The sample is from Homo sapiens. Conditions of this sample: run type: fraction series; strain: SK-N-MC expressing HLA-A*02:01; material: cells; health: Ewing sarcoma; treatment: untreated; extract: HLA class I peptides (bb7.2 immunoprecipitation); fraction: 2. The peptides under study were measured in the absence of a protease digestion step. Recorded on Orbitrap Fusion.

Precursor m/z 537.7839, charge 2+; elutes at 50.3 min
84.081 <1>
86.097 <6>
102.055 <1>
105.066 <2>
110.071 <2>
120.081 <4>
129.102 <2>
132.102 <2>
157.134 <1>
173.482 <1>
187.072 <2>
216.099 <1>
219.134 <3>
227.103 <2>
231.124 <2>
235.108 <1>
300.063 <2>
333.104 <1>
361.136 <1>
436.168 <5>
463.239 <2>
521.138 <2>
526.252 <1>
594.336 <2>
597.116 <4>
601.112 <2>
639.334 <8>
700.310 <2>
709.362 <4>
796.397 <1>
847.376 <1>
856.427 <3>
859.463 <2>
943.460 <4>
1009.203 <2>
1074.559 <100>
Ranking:
1. SQKHIDFSL, probability 0.99
Mods: none
Mass error: +2.5 ppm
Matched intensity: 75%
Cleavages seen: 5 of 8
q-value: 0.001
Protein's organism: Homo sapiens
Precursor neutral mass: 1073.553 Da
Order not fixed by the main ion series: S1-Q2, K3-I5
Annotated peaks:
- 84.081: immonium K-NH3
- 86.097: immonium L/I
- 110.071: immonium H
- 120.081: immonium F
- 132.102: y(1)
- 216.099: b(2)
- 219.134: y(2)
- 463.239: b(4)-H2O
- 594.336: b(5)
- 709.362: b(6)
- 856.427: b(7)
- 859.463: y(7)
- 943.460: b(8)
- 1074.559: p